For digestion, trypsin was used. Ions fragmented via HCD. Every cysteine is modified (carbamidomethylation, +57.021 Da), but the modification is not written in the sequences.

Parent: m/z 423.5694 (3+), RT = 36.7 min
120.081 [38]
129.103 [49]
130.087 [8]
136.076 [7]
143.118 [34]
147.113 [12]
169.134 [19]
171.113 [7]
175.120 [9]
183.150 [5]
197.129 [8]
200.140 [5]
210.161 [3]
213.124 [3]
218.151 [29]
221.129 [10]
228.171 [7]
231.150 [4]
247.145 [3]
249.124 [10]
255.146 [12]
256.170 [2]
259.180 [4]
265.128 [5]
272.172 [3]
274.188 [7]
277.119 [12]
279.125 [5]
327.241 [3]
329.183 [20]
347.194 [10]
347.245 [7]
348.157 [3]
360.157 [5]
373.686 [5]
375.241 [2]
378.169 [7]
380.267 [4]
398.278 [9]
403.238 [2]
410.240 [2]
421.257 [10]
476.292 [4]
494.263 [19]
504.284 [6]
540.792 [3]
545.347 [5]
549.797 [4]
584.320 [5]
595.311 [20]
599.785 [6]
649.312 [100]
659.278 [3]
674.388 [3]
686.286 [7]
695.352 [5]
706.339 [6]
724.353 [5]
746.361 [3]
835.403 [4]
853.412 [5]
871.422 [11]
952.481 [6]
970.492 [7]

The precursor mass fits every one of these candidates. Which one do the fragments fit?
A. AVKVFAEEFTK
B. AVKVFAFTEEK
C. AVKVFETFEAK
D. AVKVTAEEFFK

Best fit: C

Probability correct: 99%
Fragment annotation: 129.103 (y1-H2O+) | 120.081 (imm(F)) | 143.118 (a2+) | 218.151 (y2+) | 595.311 (y5+) | 329.183 (y3-H2O+) | 494.263 (y4+) | 147.113 (y1+) | 277.119 (int FE) | 871.422 (y7+) | 249.124 (int TF) | 347.194 (y3+) | 221.129 (int TF-CO) | 398.278 (b4+) | 130.087 (y1-NH3+) | 378.169 (int FET) | 970.492 (y8+) | 171.113 (b2+) | 228.171 (int VK) | 952.481 (y8-H2O+) | 504.284 (int KVFE) | 706.339 (y6-H2O+) | 545.347 (b5+) | 853.412 (y7-H2O+) | 360.157 (int FET-H2O) | 724.353 (y6+) | 200.140 (y2-H2O+) | 380.267 (b4-H2O+) | 549.797 (y9++) | 247.145 (int VF) | 540.792 (y9-H2O++) | 674.388 (b6+) | 348.157 (int FEA) | 327.241 (int VKV) | 375.241 (int KVF)